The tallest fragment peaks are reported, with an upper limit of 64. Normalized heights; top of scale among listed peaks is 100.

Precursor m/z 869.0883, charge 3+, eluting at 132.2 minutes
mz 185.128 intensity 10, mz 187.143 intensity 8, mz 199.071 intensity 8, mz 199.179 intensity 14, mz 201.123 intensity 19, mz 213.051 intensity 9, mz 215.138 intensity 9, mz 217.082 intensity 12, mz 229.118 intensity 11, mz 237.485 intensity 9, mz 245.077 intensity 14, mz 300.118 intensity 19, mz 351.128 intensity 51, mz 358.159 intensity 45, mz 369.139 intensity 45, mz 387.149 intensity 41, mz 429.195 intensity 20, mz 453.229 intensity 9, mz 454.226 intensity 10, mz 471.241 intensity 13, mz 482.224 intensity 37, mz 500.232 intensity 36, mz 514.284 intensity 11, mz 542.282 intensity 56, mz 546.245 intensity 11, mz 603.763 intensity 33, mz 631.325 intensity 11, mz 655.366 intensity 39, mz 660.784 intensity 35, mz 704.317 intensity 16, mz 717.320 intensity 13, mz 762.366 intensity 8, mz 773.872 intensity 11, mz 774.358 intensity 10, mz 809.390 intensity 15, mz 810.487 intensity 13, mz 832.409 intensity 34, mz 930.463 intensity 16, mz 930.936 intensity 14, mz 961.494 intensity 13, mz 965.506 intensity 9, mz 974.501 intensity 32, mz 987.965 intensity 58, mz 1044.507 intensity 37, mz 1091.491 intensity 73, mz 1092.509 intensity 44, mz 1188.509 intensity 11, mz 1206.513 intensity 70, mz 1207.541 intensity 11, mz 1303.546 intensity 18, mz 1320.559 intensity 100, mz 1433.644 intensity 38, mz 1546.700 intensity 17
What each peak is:
704.317	y6
832.409	y7
1091.491	y10
546.245	y10++
1206.513	y11
603.763	y11++
1320.559	y12
660.784	y12++
1433.644	y13
717.320	y13++
773.872	y14++
809.390	y15++
930.463	y17++
987.965	y18++
1044.507	y19++
217.082	b2
631.325	b6
1188.509	y11-H2O
1303.546	y12-NH3
199.071	b2-H2O
300.118	b3-H2O
387.149	b4-H2O
500.232	b5-H2O
1092.509	b21-H2O++
185.128	int. LA
201.123	int. SL
229.118	int. LD
245.077	int. DE
358.159	int. LDE
429.195	int. DELA
471.241	int. LLDE
Candidate peptides:
1. ESTSLLDELALINN(+0.98)GSDKGNEQEK	almost certain, 99%
PTMs: deamidation on N14
Precursor error: +1.1 ppm
Share of listed intensity explained: 67%
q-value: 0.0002
Organism: Mus musculus
Measured neutral mass: 2604.243 Da
Residues whose order the peaks leave open: E1-S2, T3-L5, E8-L9, G15-D17, G19-K24

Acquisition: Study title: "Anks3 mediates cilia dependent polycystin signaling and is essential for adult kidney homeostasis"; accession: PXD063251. Organism(s): Mus musculus. Conditions of this sample: strain: Pkd1 flox/flox; Pax8rtTA; TetOCre; material: primary kidney cell culture; extract: anti-Anks3 immunoprecipitate, 75 kDa gel band. Proteins were digested with trypsin. Mass spectrometer used: Q Exactive Plus.